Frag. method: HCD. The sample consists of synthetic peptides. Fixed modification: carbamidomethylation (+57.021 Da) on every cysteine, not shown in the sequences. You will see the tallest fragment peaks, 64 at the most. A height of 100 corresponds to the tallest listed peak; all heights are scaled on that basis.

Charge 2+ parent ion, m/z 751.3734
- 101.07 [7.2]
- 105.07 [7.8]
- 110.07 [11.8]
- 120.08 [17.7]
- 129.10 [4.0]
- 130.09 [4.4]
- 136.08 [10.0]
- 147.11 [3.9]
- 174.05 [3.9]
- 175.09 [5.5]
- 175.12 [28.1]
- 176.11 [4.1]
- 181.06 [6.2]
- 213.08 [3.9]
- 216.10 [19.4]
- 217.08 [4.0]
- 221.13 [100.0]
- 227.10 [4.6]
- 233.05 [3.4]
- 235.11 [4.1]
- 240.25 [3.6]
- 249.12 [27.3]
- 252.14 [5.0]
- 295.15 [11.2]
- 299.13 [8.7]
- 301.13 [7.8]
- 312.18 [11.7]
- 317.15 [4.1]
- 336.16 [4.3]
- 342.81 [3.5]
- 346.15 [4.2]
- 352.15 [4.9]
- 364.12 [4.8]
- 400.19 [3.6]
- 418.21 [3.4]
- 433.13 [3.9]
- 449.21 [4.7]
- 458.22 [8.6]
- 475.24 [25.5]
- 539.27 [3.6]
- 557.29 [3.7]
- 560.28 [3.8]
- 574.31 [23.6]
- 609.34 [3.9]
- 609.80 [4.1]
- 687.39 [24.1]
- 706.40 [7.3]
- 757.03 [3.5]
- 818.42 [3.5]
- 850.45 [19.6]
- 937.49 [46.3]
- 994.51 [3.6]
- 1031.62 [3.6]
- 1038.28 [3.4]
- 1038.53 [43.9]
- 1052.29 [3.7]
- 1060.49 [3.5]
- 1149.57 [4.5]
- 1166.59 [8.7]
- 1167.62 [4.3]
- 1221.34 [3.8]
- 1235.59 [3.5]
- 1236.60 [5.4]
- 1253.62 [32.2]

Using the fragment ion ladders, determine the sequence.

For precursor m/z 751.3734 and charge 2+: neutral mass 1500.732 Da.

The y ions, taken from the C-terminus, build up from water plus a proton (19.018):
y1 175.12: +156.10 = R
y2 312.18: +137.06 = H
y3 475.24: +163.06 = Y
y4 574.31: +99.07 = V
y5 687.39: +113.08 = L/I
y6 850.45: +163.06 = Y
y7 937.49: +87.04 = S
y8 1038.53: +101.04 = T
y9 1166.59: +128.06 = Q
y10 1253.62: +87.03 = S
Spacing between the final y ion and MH+: 248.12 = a gap that could be F + T

b series, reading in from the N-terminus, initial value a proton (1.007):
b2 249.12: +248.11 = a gap that could be F + T
b3 336.16: +87.04 = S

So far the sequence reads <gap 248.11>SQTSYLVYHR, with masses in place of the unread parts. Any L could be I.

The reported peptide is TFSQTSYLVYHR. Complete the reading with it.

TF accounts for the 248.11 gap (calc. 248.116).
Whole peptide: calculated 1500.736 Da, measured 1500.732.

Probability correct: 99%
What each peak is: immonium Q = 101.07, immonium H = 110.07, immonium F = 120.08, immonium Y = 136.08, y_1 = 175.12, internal-SQ = 216.10, a_2 = 221.13, internal-FS = 235.11, b_2 = 249.12, y_2-17 = 295.15, internal-SQT-18 = 299.13, internal-YH = 301.13, y_2 = 312.18, internal-SQT = 317.15, b_3 = 336.16, internal-TSY = 352.15, y_3-17 = 458.22, y_3 = 475.24, y_4-17 = 557.29, y_4 = 574.31, y_5 = 687.39, y_6 = 850.45, y_7 = 937.49, y_8 = 1038.53, y_9-17 = 1149.57, y_9 = 1166.59, y_10-17 = 1236.60, y_10 = 1253.62